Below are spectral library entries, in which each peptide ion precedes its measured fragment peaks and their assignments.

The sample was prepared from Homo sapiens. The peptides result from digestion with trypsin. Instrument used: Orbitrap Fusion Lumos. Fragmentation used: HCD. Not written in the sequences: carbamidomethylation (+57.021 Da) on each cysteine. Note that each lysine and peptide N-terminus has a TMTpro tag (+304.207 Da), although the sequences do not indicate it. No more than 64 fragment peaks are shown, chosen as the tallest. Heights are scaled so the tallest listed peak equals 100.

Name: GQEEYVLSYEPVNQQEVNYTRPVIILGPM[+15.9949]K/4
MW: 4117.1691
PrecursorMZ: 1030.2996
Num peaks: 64
136.075 65 immonium Y
169.133 12 internal-PV-CO
178.242 14
197.128 7 internal-PV
223.107 11 internal-SY-CO
230.170 7
251.102 7 internal-SY
282.181 10
293.113 8 internal-EY
305.214 6 intact tag
311.171 8 internal-PVN
316.209 6 y3-CH4SO++
348.207 35 y3++
374.693 13
376.718 16 y4++
433.260 7 y5++
439.230 7 internal-PVNQ
451.320 31 y1
456.225 34
490.295 9 b2
505.759 25
598.355 7 y2
619.336 16 b3
631.409 17 y3-CH4SO
688.431 29 y4-CH4SO
695.407 20 y3
739.431 7
748.379 87 b4
752.428 36 y4
801.515 9 y5-CH4SO
852.513 12
865.512 14 y5
883.448 8 a5
910.440 6
911.442 100 b5
912.033 8
929.568 6
961.067 6 y14++
961.567 11 y6-NH3
982.514 6 a6
993.589 7 y15-CH4SO++
998.032 9
998.533 50
1010.510 80 b6
1025.587 7 y15++
1058.120 12
1090.118 10
1123.594 36 b7
1143.547 9
1154.147 8
1179.170 11
1192.615 32 b8-H2O
1207.547 7
1208.551 8
1210.633 14 b8
1211.167 10
1268.718 8
1276.728 20 y20-CH4SO++
1277.229 47 y20-CH4SO++ isotope
1300.217 7 y20-NH3++
1308.726 23 y20++
1309.228 48 y20++ isotope
1355.679 10 b9-H2O
1502.729 26 b10
Match probability: 99%

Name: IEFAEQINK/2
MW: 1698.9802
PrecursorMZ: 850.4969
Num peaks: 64
110.071 18
169.133 7
197.128 10
230.170 24
232.176 8
305.214 26 intact tag
310.212 10
325.186 8
388.287 14
390.303 16 a1
404.282 13
418.298 38 b1
451.319 49 y1
470.264 7
475.319 25
484.261 52
532.788 16
547.341 30 b2
548.372 100
565.362 41 y2
568.325 27 y7-H2O++
582.322 43
624.866 10
638.864 40
662.415 20
666.413 7 a3
678.446 23 y3
694.409 25 b3
701.414 13
729.917 10
765.446 22 b4
786.466 7
789.477 5 y4-NH3
794.439 8
794.939 8
803.444 10
806.505 18 y4
830.457 51
838.962 8
839.463 11
841.491 11 precursor-H2O++
841.983 19 precursor-NH3++
872.551 40
894.488 31 b5
911.514 5
935.547 16 y5
939.521 10
943.588 10
967.515 29
1006.584 17 y6
1022.546 45 b6
1135.630 27 b7
1153.652 17 y7
1159.663 7
1249.672 14 b8
1282.694 25 y8
1395.778 7
1470.821 11
1526.844 7
1527.844 8
1538.849 14
1539.849 27
1542.856 32
1544.867 49
Match probability: 99%

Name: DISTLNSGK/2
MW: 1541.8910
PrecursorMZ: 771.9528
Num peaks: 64
178.243 14
230.170 39
232.177 7
233.180 16
305.214 18 intact tag
388.288 5
420.241 100 b1
433.272 5
444.700 5
451.319 29 y1
505.330 7 a2
508.341 28 y2
525.209 5
533.324 28 b2
538.349 6
544.201 4
554.703 4
570.334 4
581.685 5
595.372 31 y3
620.355 24 b3
703.394 8 b4-H2O
704.396 8
709.415 38 y4
721.404 32 b4
763.448 20
763.940 27
806.491 7 a5
807.496 8
816.477 10 b5-H2O
822.502 15 y5
823.502 15 y5 isotope
834.488 20 b5
921.537 6
923.546 12 y6
924.549 17
948.529 23 b6
949.534 27 b6 isotope
1010.576 23 y7
1011.581 24 y7 isotope
1035.564 8 b7
1036.563 14
1092.586 5 b8
1093.584 7 b8 isotope
1111.592 5
1123.662 10 y8
1124.664 30
1187.501 4
1239.690 15
1296.718 6
1311.719 9
1314.734 18
1364.745 10
1365.740 15
1368.759 9
1369.755 14
1370.760 16
1371.760 17
1382.761 64
1385.771 45
1386.773 82
1387.775 82
1388.778 99
1414.768 5
Match probability: 99%

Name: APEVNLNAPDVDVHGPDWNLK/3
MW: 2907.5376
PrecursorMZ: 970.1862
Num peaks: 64
110.071 25 immonium H
178.244 9
195.087 5 internal-HG
213.087 9 internal-PD
227.102 9 internal-PE
228.134 6 internal-NL
230.170 16
237.134 9 internal-VH
305.214 22 intact tag
348.256 22 a1
376.251 100 b1
388.287 6
408.232 8
418.298 9
427.182 30 internal-PDVD
440.213 7 internal-PEVN
451.320 53 y1
464.774 8
498.219 5
526.253 5 internal-PDVDV
553.298 7 internal-PEVNL
557.314 16
564.403 24 y2
602.346 35 b3
635.846 37 y8++
663.309 6 internal-PDVDVH
673.420 7 a4
678.447 20 y3
685.381 10 y9++
701.415 25 b4
721.349 5
738.377 8
792.928 7
815.457 39 b5
862.482 13
864.526 30 y4
888.463 7 b14++
898.466 8 y13++
898.971 12 y13++ isotope
928.541 20 b6
933.988 6 y14++
961.539 6 y5-H2O
979.558 5 y5
1023.516 6
1042.584 34 b7
1076.605 35 y6
1077.600 35 y6 isotope
1113.621 55 b8
1116.589 5
1133.626 68 y7
1267.149 5 y20++
1267.655 11 y20++ isotope
1270.685 22 y8
1368.199 6
1369.752 9 y9
1374.708 7
1376.715 6
1484.779 6 y10
1522.781 8 b12-NH3
1539.797 12 b12
1638.861 8 b13
1783.958 7
1784.963 11
1795.927 12 y13
Match probability: 99%